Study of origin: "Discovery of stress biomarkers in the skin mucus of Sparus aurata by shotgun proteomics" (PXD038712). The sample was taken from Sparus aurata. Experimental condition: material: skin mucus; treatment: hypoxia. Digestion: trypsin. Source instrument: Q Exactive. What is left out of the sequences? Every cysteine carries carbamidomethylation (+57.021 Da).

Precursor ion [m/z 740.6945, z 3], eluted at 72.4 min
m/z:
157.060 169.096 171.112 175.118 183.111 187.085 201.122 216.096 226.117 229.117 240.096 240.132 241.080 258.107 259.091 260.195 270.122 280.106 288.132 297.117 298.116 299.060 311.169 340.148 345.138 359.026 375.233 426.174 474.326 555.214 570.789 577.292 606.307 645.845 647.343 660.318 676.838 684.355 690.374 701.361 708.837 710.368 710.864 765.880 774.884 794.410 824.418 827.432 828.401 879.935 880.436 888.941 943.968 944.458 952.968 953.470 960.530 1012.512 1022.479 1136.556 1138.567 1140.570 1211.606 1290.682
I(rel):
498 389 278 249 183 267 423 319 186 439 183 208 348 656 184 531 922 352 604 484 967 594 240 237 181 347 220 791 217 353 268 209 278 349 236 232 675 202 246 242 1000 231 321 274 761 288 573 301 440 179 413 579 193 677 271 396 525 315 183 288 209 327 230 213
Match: EWQEVEESDKTQQETLLK - 99%
Modified residues: none; Monoisotopic mass: 2219.0594 Da; Explained intensity: 40%; Bonds covered: 9 of 17; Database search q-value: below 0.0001; Protein match: 26S proteasome non-ATPase regulatory subunit 2 (PSMD2, A0A671XJV0); Location: 165-182; Protein's organism: Sparus aurata; Neutral mass: 2219.062 Da; Order not fixed by the main ion series: E1-W2, S8-K10, T11-E14, T15-L16, L17-K18
Identified fragments: 260.20 = y2 | 288.13 = a2 | 298.12 = b2-H2O | 426.17 = b3-H2O | 474.33 = y4 | 555.21 = b4-H2O | 645.85 = y11²⁺ | 701.36 = y12-H2O²⁺ | 710.37 = y12²⁺ | 710.86 = y12²⁺ M+1 | 765.88 = y13-H2O²⁺ | 774.88 = y13²⁺ | 824.42 = y14²⁺ | 879.94 = y15-H2O²⁺ | 880.44 = y15-NH3²⁺ | 888.94 = y15²⁺ | 943.97 = y16-H2O²⁺ | 944.46 = y16-NH3²⁺ | 952.97 = y16²⁺ | 953.47 = y16²⁺ M+1 | 960.53 = y8 | 1290.68 = y11
Looks chimeric with: LGVAGAGQHISDSLR/2 at m/z 740.90, with 171.11 = b2 | 175.12 = y1 | 375.23 = y3 | 577.29 = y5 | 690.37 = y6 | 827.43 = y7 | 1012.51 = y9 | 1140.57 = y11 | 1211.61 = y12